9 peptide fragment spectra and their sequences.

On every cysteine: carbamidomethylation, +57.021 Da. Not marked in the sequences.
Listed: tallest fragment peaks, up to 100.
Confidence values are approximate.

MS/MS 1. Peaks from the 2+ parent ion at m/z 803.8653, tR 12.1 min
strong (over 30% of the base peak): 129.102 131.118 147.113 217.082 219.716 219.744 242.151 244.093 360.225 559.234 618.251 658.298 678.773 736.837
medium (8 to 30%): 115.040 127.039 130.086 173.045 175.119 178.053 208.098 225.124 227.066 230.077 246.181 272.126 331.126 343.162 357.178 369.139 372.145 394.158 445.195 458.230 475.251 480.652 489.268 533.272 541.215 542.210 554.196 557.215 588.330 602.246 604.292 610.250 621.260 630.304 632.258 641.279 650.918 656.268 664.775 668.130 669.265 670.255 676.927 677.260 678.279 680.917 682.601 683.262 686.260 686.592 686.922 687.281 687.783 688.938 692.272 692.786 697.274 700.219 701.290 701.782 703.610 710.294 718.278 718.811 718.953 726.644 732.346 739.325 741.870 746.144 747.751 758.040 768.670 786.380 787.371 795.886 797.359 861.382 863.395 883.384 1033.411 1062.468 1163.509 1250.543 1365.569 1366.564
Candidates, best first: {"IQDSTSNEQDENVK": "99%"}
Mass error: +2.6 ppm; Share of listed intensity explained: 21%; From protein: Surface protein P113 (P113, Q8ILP3)
Peak assignments:
129.102 → y1-H2O+
130.086 → y1-NH3+
147.113 → y1+
225.124 → b2-NH3+
242.151 → b2+
246.181 → y2+
357.178 → b3+
360.225 → y3+
489.268 → y4+
604.292 → y5+
732.346 → y6+
861.382 → y7+
1062.468 → y9+
1163.509 → y10+
1250.543 → y11+
1365.569 → y12+
1366.564 → y12+ isotope

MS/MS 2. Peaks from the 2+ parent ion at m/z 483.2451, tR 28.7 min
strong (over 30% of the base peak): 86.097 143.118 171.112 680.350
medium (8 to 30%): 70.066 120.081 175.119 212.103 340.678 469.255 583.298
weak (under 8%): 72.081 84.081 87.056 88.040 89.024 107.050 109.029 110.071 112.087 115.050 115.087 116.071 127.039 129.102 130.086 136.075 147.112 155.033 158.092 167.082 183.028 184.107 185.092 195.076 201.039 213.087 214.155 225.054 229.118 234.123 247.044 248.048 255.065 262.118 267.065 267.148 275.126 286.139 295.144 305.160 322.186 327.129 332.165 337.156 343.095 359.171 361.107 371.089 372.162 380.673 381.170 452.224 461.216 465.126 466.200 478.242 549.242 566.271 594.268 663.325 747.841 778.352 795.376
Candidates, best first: {"GLDPNFFR": "99%"}
Mass error: -1.1 ppm; Share of listed intensity explained: 85%; From protein: 60S ribosomal protein L29 (PF3D7_1460300, C6S3J6)
Peak assignments:
70.066 → imm P
86.097 → imm L/I
87.056 → imm N
88.040 → imm D
112.087 → imm R-NH3
120.081 → imm F
143.118 → a2+
158.092 → y1-NH3+
171.112 → b2+
175.119 → y1+
184.107 → int(PN-CO)
185.092 → int(DP-CO)
212.103 → int(PN)
213.087 → int(DP)
229.118 → int(LD)
234.123 → int(NF-CO)
262.118 → int(NF)
267.148 → int(FF-CO)
286.139 → b3+
295.144 → int(FF)
305.160 → y2-NH3+
322.186 → y2+
327.129 → int(DPN)
332.165 → y5-NH3++
340.678 → y5++
359.171 → int(PNF)
452.224 → y3-NH3+
469.255 → y3+
566.271 → y4-NH3+
583.298 → y4+
663.325 → y5-NH3+
680.350 → y5+
778.352 → y6-NH3+
795.376 → y6+

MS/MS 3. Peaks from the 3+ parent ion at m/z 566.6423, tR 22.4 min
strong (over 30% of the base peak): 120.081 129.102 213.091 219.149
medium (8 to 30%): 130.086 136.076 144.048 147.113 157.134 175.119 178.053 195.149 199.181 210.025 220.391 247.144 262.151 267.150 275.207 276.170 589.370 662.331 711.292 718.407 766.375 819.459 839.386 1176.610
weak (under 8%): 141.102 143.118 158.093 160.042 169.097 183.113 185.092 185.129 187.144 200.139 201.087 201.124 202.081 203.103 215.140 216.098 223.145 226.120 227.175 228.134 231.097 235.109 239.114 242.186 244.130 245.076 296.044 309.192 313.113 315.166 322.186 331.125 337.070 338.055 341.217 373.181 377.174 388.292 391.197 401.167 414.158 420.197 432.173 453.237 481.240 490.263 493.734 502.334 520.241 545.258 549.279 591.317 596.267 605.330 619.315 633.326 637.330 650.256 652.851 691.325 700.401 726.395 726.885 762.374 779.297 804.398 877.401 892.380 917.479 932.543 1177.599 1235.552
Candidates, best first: {"FVFKDEITESNIKK": "99%"}
Mass error: +0.9 ppm; Share of listed intensity explained: 45%; From protein: Thioredoxin-like mero protein (PF3D7_1104400, Q8IIV8)
Peak assignments:
120.081 → imm F
129.102 → y1-H2O+
130.086 → y1-NH3+
147.113 → y1+
219.149 → a2+
247.144 → b2+
275.207 → y2+
313.113 → int(ESN-H2O)
315.166 → int(SNI)
331.125 → int(ESN)
388.292 → y3+
391.197 → int(FKD)
432.173 → int(TESN)
490.263 → int(VFKD)
502.334 → y4+
520.241 → int(FKDE)
589.370 → y5+
619.315 → b5-H2O+
637.330 → b5+
652.851 → y11++
700.401 → y6-H2O+
718.407 → y6+
726.395 → y12++
766.375 → b6+
819.459 → y7+
932.543 → y8+
1176.610 → y10+

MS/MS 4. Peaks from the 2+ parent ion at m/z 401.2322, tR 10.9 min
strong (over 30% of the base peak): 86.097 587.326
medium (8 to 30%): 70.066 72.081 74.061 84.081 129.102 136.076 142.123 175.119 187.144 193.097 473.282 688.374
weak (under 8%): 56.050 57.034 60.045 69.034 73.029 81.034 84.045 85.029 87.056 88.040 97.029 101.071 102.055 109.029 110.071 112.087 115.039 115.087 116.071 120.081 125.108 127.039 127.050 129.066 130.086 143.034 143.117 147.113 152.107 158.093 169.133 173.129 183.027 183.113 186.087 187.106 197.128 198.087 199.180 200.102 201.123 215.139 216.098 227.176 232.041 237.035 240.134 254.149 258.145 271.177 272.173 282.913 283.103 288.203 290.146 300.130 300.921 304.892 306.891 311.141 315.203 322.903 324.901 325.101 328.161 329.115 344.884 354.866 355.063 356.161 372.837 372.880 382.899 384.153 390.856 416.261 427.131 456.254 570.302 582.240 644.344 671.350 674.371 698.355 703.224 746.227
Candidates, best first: {"LTNGQIR": "99%"}
Mass error: -0.8 ppm; Share of listed intensity explained: 47%; From protein: T-complex protein 1 subunit alpha (PF3D7_1132200, Q8II43)
Peak assignments:
74.061 → imm T
84.045 → imm Q-NH3
86.097 → imm L/I
87.056 → imm N
101.071 → imm Q
112.087 → imm R-NH3
158.093 → y1-NH3+
175.119 → y1+
186.087 → int(GQ)
187.144 → a2+
197.128 → b2-H2O+
198.087 → int(TN-H2O)
215.139 → b2+
216.098 → int(TN)
271.177 → y2-NH3+
288.203 → y2+
300.130 → int(NGQ)
416.261 → y3+
456.254 → y4-NH3+
473.282 → y4+
570.302 → y5-NH3+
587.326 → y5+
671.350 → y6-NH3+
688.374 → y6+

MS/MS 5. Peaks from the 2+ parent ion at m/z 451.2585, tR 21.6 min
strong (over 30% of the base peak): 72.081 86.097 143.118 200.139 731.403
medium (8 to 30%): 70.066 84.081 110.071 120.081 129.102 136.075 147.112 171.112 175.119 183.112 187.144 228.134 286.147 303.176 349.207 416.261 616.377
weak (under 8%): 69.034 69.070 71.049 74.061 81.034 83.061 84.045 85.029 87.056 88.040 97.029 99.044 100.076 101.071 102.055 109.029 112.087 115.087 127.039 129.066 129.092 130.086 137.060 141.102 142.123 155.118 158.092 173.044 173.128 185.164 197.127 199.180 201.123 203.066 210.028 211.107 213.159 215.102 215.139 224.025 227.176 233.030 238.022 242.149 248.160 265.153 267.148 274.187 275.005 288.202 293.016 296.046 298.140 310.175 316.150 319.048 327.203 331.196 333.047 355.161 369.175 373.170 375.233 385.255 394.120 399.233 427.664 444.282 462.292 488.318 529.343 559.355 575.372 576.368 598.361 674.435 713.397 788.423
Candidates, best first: {"AVDSILGAR": "99%"}
Mass error: -0.5 ppm; Share of listed intensity explained: 58%; From protein: CHCH domain-containing protein (PF3D7_1234900, Q8I573)
Peak assignments:
72.081 → imm V
86.097 → imm L/I
88.040 → imm D
101.071 → int(GA-CO)
112.087 → imm R-NH3
129.066 → int(GA)
143.118 → a2+
158.092 → y1-NH3+
171.112 → b2+
173.128 → int(SI-CO)
175.119 → y1+
183.112 → int(SI-H2O)
199.180 → int(IL-CO)
201.123 → int(SI)
203.066 → int(DS)
215.102 → int(VD)
227.176 → int(IL)
242.149 → int(LGA)
286.147 → y3-NH3+
298.140 → int(DSI-H2O)
303.176 → y3+
316.150 → int(DSI)
355.161 → b4-H2O+
373.170 → b4+
399.233 → y4-NH3+
416.261 → y4+
529.343 → y5+
598.361 → y6-H2O+
616.377 → y6+
713.397 → y7-H2O+
731.403 → y7+

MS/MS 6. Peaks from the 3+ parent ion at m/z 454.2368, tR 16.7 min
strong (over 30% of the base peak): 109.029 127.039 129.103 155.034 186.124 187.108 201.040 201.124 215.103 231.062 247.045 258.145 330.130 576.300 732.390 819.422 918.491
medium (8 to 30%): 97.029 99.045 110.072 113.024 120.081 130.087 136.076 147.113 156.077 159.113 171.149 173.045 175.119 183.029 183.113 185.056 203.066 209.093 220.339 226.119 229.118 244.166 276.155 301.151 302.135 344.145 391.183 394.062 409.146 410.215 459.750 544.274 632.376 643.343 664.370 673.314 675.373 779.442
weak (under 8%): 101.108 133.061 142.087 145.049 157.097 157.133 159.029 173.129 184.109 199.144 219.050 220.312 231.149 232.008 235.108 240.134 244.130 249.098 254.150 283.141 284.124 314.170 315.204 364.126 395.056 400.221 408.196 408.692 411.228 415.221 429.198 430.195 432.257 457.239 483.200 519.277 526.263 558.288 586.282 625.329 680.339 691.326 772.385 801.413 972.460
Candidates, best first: {"IDDVVSGVGKDEK": "99%"}
Mass error: +0.3 ppm; Share of listed intensity explained: 38%; From protein: T-complex protein 1 subunit gamma (PF3D7_1229500, Q8I5C4)
Peak assignments:
101.108 → imm K
129.103 → y1-H2O+
130.087 → y1-NH3+
147.113 → y1+
201.124 → a2+
226.119 → int(VSG-H2O)
229.118 → b2+
244.130 → int(VSG)
258.145 → y2-H2O+
276.155 → y2+
301.151 → int(GKD)
314.170 → int(DVV)
330.130 → int(DDV)
344.145 → b3+
391.183 → y3+
400.221 → int(VGKD)
410.215 → y8++
429.198 → int(DDVV)
430.195 → int(GKDE)
459.750 → y9++
519.277 → y4+
558.288 → y5-H2O+
576.300 → y5+
675.373 → y6+
732.390 → y7+
801.413 → y8-H2O+
819.422 → y8+
918.491 → y9+

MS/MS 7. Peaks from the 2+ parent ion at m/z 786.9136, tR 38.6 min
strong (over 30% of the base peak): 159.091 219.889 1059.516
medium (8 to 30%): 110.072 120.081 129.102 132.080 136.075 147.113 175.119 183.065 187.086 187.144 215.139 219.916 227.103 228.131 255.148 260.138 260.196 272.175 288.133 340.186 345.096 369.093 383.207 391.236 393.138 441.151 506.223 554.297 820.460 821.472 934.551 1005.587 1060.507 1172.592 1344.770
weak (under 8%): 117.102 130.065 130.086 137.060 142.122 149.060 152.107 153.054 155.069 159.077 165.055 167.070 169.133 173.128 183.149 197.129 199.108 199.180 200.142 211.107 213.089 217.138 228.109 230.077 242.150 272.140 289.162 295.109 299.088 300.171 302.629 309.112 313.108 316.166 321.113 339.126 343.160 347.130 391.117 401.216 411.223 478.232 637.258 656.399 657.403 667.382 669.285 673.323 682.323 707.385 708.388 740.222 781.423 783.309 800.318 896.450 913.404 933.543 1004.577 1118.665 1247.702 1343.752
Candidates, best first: {"LTWIYDNIYMIK": "99%"}
Mass error: +4.4 ppm; Share of listed intensity explained: 35%; From protein: Rhoptry-associated protein 1 (PF3D7_1410400, Q8ILZ1)
Peak assignments:
129.102 → y1-H2O+
130.086 → y1-NH3+
136.075 → imm Y
147.113 → y1+
159.091 → imm W
187.144 → a2+
197.129 → b2-H2O+
215.139 → b2+
260.196 → y2+
343.160 → int(DNI)
383.207 → b3-H2O+
391.236 → y3+
393.138 → int(YDN)
401.216 → b3+
506.223 → int(IYDN)
554.297 → y4+
667.382 → y5+
781.423 → y6+
896.450 → y7+
1059.516 → y8+
1172.592 → y9+

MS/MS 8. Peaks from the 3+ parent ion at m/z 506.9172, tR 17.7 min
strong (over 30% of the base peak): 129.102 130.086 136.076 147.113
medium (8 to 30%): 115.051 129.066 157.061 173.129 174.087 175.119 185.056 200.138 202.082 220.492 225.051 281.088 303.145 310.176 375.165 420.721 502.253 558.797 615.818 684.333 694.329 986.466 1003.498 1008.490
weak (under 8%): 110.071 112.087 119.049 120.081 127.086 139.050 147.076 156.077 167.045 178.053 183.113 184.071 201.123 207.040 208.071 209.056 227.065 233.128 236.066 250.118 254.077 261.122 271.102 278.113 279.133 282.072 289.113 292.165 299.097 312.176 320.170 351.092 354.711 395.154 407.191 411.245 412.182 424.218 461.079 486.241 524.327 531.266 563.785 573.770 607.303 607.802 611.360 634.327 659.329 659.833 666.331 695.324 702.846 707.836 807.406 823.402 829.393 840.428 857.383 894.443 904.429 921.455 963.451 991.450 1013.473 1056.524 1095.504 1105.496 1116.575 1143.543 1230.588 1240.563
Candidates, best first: {"NSSNIYRPYNYK": "99%"}
Mass error: +2.3 ppm; Share of listed intensity explained: 59%; From protein: Acyl-CoA synthetase (PF3D7_1238800, Q8I535)
Peak assignments:
112.087 → imm R-NH3
129.102 → y1-H2O+
130.086 → y1-NH3+
136.076 → imm Y
147.076 → y2-NH3++
147.113 → y1+
174.087 → a2+
184.071 → b2-H2O+
185.056 → b2-NH3+
202.082 → b2+
250.118 → int(YN-CO)
261.122 → a3+
271.102 → b3-H2O+
278.113 → int(YN)
289.113 → b3+
292.165 → y2-H2O+
310.176 → y2+
320.170 → int(YR)
375.165 → int(PYN)
407.191 → y3-NH3+
420.721 → y6++
424.218 → y3+
502.253 → y7++
531.266 → int(RPYN)
558.797 → y8++
607.303 → y9-NH3++
607.802 → y9-NH3++ isotope
615.818 → y9++
659.329 → y10++
659.833 → y10++ isotope
684.333 → y5+
694.329 → y11-NH3++
702.846 → y11++
823.402 → y6-NH3+
840.428 → y6+
986.466 → y7-NH3+
1003.498 → y7+
1095.504 → b9+
1116.575 → y8+

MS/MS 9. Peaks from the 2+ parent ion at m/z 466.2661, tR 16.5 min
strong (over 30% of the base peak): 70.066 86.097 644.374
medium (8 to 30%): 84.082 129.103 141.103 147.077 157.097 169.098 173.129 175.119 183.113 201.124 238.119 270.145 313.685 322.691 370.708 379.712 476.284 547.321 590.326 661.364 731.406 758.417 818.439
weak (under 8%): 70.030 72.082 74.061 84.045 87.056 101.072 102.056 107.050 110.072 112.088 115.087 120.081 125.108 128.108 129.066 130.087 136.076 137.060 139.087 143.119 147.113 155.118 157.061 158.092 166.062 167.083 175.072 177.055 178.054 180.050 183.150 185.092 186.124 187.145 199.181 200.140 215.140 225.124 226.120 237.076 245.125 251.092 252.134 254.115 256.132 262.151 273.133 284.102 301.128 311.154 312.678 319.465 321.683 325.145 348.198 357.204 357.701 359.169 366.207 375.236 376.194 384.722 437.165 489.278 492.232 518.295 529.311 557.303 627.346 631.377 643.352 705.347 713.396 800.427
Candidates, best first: {"IIDNTISR": "99%"}
Mass error: +4.5 ppm; Share of listed intensity explained: 28%; From protein: RING zinc finger protein, putative (PF3D7_1405700, Q8IM37)
Peak assignments:
74.061 → imm T
86.097 → imm L/I
87.056 → imm N
112.088 → imm R-NH3
158.092 → y1-NH3+
175.119 → y1+
199.181 → a2+
245.125 → y2-NH3+
262.151 → y2+
375.236 → y3+
476.284 → y4+
590.326 → y5+
800.427 → y7-H2O+
818.439 → y7+

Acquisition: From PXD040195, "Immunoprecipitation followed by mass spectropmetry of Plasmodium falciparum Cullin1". The sample derives from Plasmodium falciparum 3D7. Conditions of this sample: material: parasite lysate (asexual erythrocytic stages); genotype: GFP-expressing control; treatment: GFP-Trap immunoprecipitation; time: asynchronous culture; medium: RPMI 1640-albumax with human erythrocytes; extract: GFP-Trap eluate, in-gel tryptic digest. Peptides were generated by digestion with trypsin. Run on Q Exactive HF, fragmented with HCD.